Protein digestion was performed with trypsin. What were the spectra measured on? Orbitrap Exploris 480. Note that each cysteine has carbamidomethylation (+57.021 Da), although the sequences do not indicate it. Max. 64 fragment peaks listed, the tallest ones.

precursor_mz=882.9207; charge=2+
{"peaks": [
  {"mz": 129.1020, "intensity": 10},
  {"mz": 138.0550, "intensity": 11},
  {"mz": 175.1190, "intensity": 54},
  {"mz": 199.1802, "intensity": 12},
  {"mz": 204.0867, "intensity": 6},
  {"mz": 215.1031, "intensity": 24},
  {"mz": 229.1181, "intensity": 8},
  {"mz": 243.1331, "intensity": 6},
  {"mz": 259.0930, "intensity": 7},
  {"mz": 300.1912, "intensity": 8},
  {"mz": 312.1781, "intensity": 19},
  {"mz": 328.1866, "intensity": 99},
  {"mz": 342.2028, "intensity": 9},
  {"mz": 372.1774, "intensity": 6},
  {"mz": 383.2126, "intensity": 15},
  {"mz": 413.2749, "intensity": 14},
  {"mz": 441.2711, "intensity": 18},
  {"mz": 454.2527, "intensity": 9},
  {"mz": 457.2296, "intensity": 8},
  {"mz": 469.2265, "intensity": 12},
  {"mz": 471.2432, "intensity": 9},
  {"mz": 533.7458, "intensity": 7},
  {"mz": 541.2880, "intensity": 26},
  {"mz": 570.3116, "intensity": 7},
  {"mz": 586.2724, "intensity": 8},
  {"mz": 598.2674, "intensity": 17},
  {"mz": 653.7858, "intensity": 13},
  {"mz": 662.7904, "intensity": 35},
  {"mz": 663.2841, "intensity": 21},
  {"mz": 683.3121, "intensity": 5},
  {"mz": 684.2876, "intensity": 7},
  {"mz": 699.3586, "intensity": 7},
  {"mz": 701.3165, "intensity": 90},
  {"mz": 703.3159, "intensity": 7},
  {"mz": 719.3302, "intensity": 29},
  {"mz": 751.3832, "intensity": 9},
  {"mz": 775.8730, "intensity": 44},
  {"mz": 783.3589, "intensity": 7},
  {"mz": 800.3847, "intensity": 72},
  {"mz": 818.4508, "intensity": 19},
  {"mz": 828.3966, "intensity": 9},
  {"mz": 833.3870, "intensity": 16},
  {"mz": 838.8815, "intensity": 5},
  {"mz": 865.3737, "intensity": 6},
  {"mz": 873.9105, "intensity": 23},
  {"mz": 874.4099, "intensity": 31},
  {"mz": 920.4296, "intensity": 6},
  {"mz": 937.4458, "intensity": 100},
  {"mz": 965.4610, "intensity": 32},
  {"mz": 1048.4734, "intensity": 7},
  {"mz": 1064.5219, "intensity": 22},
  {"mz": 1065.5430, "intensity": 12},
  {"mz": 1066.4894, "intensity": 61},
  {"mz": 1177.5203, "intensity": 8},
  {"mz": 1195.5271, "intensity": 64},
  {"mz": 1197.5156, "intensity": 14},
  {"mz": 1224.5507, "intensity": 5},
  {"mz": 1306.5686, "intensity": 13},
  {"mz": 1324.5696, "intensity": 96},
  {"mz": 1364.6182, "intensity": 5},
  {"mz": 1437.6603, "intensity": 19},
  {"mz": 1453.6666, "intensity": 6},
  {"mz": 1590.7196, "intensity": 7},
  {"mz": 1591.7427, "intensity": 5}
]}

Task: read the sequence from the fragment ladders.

Converting the precursor at m/z 882.9207 (2+) to neutral mass gives 1763.827 Da.

y ladder from the C-terminus, baseline water + proton = 19.018:
y1 175.1190: +156.1012 = R
y2 312.1781: +137.0591 = H
y3 383.2126: +71.0345 = A
y4 454.2527: +71.0401 = A
y5 541.2880: +87.0353 = S
y6 701.3165: +160.0285 = C(+57.02)
y7 800.3847: +99.0682 = V
y8 937.4458: +137.0611 = H
y9 1066.4894: +129.0436 = E
y10 1195.5271: +129.0377 = E
y11 1324.5696: +129.0425 = E
y12 1437.6603: +113.0907 = L/I
Taking the last y ion from MH+ leaves 327.17 = a gap, left open

b series from the N-terminal end, starting value H+ (1.007):
b2 215.1031: +214.0958 = a mass that would fit D + V
b3 328.1866: +113.0835 = L/I
b4 441.2711: +113.0845 = L/I
b5 570.3116: +129.0405 = E
b6 699.3586: +129.0470 = E
b7 828.3966: +129.0380 = E
b8 965.4610: +137.0644 = H
b9 1064.5219: +99.0609 = V
b10 1224.5507: +160.0288 = C(+57.02)
b? 1453.6666: +229.1159 = a mass that would fit Q + T
b? 1590.7196: +137.0530 = H
Delta mass, final b ion to full peptide (MH+ minus water): 156.10 = R

Partial sequence: <214.0958>LLEEEHVCSAAHR. Each L may be isoleucine.

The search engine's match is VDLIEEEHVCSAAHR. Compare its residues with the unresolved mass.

VD weighs 214.095, for the gap of 214.0958.
Total: 1763.826 Da calculated, 1763.827 Da from the precursor.

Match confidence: 99%
Ions assigned: {"175.1190": "y1", "312.1781": "y2", "383.2126": "y3", "454.2527": "y4", "541.2880": "y5", "701.3165": "y6", "800.3847": "y7", "937.4458": "y8", "469.2265": "y8^2", "1066.4894": "y9", "533.7458": "y9^2", "1195.5271": "y10", "598.2674": "y10^2", "1324.5696": "y11", "662.7904": "y11^2", "1437.6603": "y12", "719.3302": "y12^2", "775.8730": "y13^2", "833.3870": "y14^2", "215.1031": "b2", "328.1866": "b3", "441.2711": "b4", "570.3116": "b5", "699.3586": "b6", "828.3966": "b7", "965.4610": "b8", "1064.5219": "b9", "1224.5507": "b10", "1453.6666": "b13", "1590.7196": "b14", "683.3121": "y6-H2O", "684.2876": "y6-NH3", "783.3589": "y7-NH3", "1048.4734": "y9-H2O", "1177.5203": "y10-H2O", "1306.5686": "y11-H2O", "653.7858": "y11-H2O^2", "1364.6182": "b12-H2O", "300.1912": "a3", "413.2749": "a4", "873.9105": "prec-H2O^2", "874.4099": "prec-NH3^2", "229.1181": "internal DL", "243.1331": "internal IE", "259.0930": "internal EE", "342.2028": "internal DLI", "372.1774": "internal IEE", "471.2432": "internal DLIE"}